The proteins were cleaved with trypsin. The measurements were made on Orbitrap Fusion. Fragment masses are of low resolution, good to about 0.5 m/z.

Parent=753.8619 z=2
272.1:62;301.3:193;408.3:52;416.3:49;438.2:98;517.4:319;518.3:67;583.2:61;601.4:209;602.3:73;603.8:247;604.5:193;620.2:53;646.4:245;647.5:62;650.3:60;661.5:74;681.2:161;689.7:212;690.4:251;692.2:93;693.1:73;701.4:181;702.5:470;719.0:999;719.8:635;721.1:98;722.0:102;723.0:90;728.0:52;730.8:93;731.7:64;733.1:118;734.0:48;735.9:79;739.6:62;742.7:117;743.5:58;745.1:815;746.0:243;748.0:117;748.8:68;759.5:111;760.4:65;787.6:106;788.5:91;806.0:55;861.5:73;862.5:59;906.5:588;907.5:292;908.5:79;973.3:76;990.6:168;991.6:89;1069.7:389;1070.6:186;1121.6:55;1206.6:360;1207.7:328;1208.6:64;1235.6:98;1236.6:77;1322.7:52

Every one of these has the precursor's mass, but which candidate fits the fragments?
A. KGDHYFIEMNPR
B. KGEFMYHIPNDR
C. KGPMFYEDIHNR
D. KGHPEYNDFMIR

Answer: A (KGDHYFIEMNPR).

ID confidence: 0.99
Explained peaks: 301.3 = b3 | 438.2 = b4 | 517.4 = y4 | 518.3 = y4 M+1 | 583.2 = b5-H2O | 601.4 = b5 | 602.3 = b5 M+1 | 603.8 = y9++ | 646.4 = y5 | 647.5 = y5 M+1 | 661.5 = y10++ | 745.1 = precursor-H2O++ | 759.5 = y6 | 760.4 = y6 M+1 | 861.5 = b7 | 906.5 = y7 | 907.5 = y7 M+1 | 990.6 = b8 | 991.6 = b8 M+1 | 1069.7 = y8 | 1070.6 = y8 M+1 | 1121.6 = b9 | 1206.6 = y9 | 1207.7 = y9 M+1 | 1235.6 = b10 | 1236.6 = b10 M+1